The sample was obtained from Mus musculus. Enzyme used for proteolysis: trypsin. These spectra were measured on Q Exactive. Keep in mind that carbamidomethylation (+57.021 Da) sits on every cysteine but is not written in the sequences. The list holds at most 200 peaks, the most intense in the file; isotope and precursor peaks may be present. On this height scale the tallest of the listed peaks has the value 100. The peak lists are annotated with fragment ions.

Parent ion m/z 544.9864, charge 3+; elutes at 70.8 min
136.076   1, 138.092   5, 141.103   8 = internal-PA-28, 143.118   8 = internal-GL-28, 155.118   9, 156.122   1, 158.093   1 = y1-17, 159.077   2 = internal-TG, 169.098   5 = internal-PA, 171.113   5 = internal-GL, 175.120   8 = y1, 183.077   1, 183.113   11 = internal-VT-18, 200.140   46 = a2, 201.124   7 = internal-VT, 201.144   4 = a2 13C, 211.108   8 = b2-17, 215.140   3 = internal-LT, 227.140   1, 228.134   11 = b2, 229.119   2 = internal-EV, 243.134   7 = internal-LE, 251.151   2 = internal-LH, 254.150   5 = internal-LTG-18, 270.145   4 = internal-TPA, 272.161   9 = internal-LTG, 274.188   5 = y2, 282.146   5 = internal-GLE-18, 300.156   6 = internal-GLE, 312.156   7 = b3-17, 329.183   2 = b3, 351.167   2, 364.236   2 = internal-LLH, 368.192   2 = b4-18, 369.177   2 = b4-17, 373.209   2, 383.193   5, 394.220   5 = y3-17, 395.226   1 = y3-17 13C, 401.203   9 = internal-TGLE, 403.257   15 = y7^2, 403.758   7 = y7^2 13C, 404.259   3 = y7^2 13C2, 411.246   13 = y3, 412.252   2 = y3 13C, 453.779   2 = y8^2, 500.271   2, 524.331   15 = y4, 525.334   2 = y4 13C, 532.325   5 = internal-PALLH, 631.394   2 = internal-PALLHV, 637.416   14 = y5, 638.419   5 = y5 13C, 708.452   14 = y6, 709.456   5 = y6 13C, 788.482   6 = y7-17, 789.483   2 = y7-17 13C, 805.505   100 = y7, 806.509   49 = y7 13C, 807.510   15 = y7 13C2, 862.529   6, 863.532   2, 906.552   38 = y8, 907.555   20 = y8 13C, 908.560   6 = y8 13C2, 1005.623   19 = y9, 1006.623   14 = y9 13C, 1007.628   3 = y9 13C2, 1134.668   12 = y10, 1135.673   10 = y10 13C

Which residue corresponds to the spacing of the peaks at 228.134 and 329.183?
Observed 101.049, residue mass 101.048, matched to threonine (T).

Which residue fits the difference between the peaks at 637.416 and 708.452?
The observed gap, 71.036, agrees with the residue mass of alanine (A), 71.037.

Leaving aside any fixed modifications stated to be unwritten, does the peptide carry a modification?
No, there is none to report.

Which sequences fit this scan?
NLTGLEVTPALLHVR
ID confidence: secure, 99%

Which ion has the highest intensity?
Peak at m/z 805.505, assigned y7: the last 7 residues (PALLHVR), charge 1+.

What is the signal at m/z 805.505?
m/z 805.505 is y7: the last 7 residues (PALLHVR), charge 1+.

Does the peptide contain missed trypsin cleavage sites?
There are none.